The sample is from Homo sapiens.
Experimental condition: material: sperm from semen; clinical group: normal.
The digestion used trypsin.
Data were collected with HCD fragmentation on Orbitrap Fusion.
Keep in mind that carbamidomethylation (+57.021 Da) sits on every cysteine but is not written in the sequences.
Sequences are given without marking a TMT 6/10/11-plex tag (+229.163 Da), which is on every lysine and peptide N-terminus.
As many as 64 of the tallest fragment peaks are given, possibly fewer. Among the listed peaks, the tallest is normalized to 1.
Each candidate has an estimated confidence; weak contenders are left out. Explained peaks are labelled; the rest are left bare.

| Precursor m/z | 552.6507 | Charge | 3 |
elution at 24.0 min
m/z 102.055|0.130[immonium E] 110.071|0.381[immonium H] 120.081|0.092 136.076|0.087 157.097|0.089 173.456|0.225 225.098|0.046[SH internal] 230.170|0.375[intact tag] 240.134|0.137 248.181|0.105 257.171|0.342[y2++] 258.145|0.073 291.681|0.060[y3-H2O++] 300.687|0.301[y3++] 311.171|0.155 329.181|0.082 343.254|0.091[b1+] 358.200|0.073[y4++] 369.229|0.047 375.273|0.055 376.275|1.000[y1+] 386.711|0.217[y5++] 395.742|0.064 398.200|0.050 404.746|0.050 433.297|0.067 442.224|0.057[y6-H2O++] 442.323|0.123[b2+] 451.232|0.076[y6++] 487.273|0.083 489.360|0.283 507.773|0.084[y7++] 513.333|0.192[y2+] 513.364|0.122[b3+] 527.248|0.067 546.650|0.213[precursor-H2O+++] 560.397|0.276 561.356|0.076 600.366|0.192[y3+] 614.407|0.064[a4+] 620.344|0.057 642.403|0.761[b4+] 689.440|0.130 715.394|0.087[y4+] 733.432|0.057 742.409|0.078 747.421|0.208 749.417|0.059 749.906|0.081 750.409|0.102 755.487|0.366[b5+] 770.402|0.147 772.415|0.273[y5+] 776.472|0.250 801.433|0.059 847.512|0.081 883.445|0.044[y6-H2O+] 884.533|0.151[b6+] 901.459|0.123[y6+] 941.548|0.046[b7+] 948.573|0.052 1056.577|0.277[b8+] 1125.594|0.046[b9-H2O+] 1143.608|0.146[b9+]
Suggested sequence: LVAELEGDSHK
Est. probability: 99%
Modifications: only the fixed ones | Chemical formula: C67[13C]8H124N16[15N]2O23 | Share of listed intensity explained: 65% | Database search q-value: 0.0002 | Organism: Homo sapiens